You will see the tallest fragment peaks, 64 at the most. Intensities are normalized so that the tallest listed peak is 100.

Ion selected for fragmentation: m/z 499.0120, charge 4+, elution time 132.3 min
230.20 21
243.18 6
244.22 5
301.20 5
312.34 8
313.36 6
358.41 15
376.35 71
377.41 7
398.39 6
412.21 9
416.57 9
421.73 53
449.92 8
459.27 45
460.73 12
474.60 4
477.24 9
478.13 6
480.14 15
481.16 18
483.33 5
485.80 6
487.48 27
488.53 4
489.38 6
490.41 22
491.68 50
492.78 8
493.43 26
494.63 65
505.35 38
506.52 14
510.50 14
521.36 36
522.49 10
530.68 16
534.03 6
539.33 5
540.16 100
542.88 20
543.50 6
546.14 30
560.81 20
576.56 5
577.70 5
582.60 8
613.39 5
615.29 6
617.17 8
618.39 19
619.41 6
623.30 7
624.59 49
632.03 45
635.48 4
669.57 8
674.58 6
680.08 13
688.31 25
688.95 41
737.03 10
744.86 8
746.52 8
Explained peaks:
376.35  y1+
494.63  precursor-H2O++++
624.59  y8++
632.03  b9++
505.35  y2+
521.36  b3+
493.43  y6++ or a3+
688.31  y9++ or b10++
542.88  y7++
618.39  b4+ or y3+
358.41  b2+ or y1-H2O+
506.52  y2+ M+1
737.03  y10++
522.49  b3+ M+1
449.92  y5++
746.52  b5+
377.41  y1+ M+1
301.20  b1+
Shortlist:
#1 [TMT6plex]-AGYPQYVSEILEK[TMT6plex] and a calcium ion in place of two protons (+37.947 Da), position not fixed by the fragments (90%)
Organism: Mus musculus

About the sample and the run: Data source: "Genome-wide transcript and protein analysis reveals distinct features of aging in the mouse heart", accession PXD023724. Organism: Mus musculus. Recorded for this sample: strain: Diversity Outbred; material: heart; mixed in run: 10 mice of ages 6, 12 and 18 months, both sexes. Enzymatic digestion was performed using trypsin. The instrument was Orbitrap Fusion, and the fragmentation method was CID. Low-resolution MS/MS; allow 0.5 m/z on fragment masses.